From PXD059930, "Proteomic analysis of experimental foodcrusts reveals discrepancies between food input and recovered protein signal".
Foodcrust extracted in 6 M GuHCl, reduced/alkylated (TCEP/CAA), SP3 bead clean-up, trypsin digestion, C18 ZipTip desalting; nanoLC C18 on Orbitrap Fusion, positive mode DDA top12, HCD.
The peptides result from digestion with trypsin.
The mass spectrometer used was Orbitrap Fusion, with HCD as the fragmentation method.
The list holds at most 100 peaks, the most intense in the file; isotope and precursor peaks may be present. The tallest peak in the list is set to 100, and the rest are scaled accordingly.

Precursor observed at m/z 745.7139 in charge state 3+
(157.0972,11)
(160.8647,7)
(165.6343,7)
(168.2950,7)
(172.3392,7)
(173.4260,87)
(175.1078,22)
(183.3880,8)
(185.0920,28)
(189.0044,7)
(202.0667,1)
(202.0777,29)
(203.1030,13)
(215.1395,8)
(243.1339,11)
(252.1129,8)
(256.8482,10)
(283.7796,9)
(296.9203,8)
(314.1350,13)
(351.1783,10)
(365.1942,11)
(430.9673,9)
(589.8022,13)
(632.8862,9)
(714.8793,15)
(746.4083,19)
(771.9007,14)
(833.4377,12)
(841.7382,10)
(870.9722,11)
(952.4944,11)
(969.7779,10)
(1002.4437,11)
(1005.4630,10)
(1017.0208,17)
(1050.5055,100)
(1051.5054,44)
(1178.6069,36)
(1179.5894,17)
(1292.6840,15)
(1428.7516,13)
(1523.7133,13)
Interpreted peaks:
1050.5055  y8
1178.6069  y9
589.8022  y9^2
1428.7516  y11
714.8793  y11^2
771.9007  y12^2
870.9722  y14^2
952.4944  y15^2
1017.0208  y16^2
203.1030  b2
185.0920  b2-H2O
314.1350  b3-H2O
175.1078  a2
351.1783  int VNH
365.1942  int NHL
1051.5054  y8 M+1
Peptide matches:
1. TTEYVVNHLKPGTYYFFR (fairly confident, 90%)
PTMs: none | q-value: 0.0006